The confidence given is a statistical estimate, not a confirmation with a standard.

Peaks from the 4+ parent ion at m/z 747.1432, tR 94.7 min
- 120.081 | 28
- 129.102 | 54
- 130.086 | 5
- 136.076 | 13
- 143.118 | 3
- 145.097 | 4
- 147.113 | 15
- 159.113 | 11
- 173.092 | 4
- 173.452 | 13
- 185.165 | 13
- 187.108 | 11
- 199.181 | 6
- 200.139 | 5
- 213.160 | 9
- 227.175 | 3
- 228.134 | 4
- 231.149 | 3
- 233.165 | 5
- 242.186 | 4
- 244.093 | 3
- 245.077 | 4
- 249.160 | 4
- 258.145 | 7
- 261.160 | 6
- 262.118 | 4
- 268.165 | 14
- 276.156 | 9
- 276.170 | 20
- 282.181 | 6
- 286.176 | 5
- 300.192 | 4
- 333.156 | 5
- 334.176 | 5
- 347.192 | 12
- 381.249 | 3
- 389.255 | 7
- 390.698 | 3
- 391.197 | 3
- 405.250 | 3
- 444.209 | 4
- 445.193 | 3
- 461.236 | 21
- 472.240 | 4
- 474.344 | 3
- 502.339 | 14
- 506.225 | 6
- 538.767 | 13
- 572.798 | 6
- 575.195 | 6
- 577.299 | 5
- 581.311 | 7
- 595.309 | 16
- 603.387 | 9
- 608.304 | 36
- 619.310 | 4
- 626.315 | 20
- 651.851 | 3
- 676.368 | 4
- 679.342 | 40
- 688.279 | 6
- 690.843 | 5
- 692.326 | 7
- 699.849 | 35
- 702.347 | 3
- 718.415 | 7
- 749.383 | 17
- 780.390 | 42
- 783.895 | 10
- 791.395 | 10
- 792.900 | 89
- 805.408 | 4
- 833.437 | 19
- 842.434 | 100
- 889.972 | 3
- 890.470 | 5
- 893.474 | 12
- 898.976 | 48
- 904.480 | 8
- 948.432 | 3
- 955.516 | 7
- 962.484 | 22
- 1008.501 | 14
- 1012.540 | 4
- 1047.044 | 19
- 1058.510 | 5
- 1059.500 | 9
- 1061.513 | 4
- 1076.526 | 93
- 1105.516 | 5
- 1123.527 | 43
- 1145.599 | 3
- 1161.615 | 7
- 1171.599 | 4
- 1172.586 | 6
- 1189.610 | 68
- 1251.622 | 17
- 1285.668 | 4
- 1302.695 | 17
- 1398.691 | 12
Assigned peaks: 147.113 y1 +K | 276.156 y2 +E | 347.192 y3 +A | 461.236 y4 +N | 608.304 y5 +F | 679.342 y6 +A | 780.390 y7 +T | 390.698 y7(2+) | 893.474 y8 +L | 1008.501 y9 +D | 1123.527 y10 +D | 1251.622 y11 +K | 626.315 y11(2+) | 1398.691 y12 +F | 699.849 y12(2+) | 749.383 y13(2+) +V | 792.900 y14(2+) +S | 842.434 y15(2+) +V | 898.976 y16(2+) +L | 955.516 y17(2+) +L | 1012.540 y18(2+) +N | 242.186 b2 +KL | 389.255 b3 +F | 502.339 b4 +L | 603.387 b5 +T | 718.415 b6 +D | 833.437 b7 +D | 962.484 b8 +E | 1076.526 b9 +N | 538.767 b9(2+) | 1189.610 b10 +L | 595.309 b10(2+) | 1302.695 b11 +L | 651.851 b11(2+) | 1047.044 b18(2+) | 129.102 y1-18 | 130.086 y1-17 | 258.145 y2-18 | 444.209 y4-17 | 1105.516 y10-18 | 690.843 y12-18(2+) | 783.895 y14-18(2+) | 889.972 y16-18(2+) | 890.470 y16-17(2+) | 1058.510 b9-18 | 1059.500 b9-17 | 1171.599 b10-18 | 1172.586 b10-17 | 1285.668 b11-17 | 1145.599 b20-17(2+) | 474.344 a4 | 1161.615 a10 | 145.097 int TA-28 | 159.113 int VS-28 | 173.092 int TA | 185.165 int LV-28 | 187.108 int VS | 199.181 int LL-28 | 200.139 int NL-28 | 213.160 int LV | 227.175 int LL | 228.134 int NL | 233.165 int LF-28 | 244.093 int EN | 245.077 int DE | 261.160 int LF | 262.118 int FN | 268.165 int VSV-18 | 276.170 int FK | 282.181 int LVS-18 | 286.176 int VSV | 300.192 int LVS | 333.156 int AFN | 334.176 int SVF | 391.197 int FKD | 445.193 int LTDD | 472.240 int KDDL | 506.225 int FKDD | 120.081 immonium F
Peptide: KLFLTDDENLLVSVFKDDLTAFNAEK (99%)
Mods: none | Elemental formula: C136H213N31O44 | Calculated mass: 2984.5383 Da | Bonds covered: 24 of 25 | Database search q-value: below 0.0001 | From protein: Phosphoribosylaminoimidazole-succinocarboxamide synthase (purC, A0AA86AMZ5)

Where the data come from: The study covers Sulfurospirillum multivorans and Sulfurospirillum cavolei NBRC 109482. Conditions of this sample: material: cells; extract: crude extract, short SDS gel cleanup. The protein sample was treated with trypsin for digestion. MS2 spectra: HCD, acquired on Orbitrap Fusion.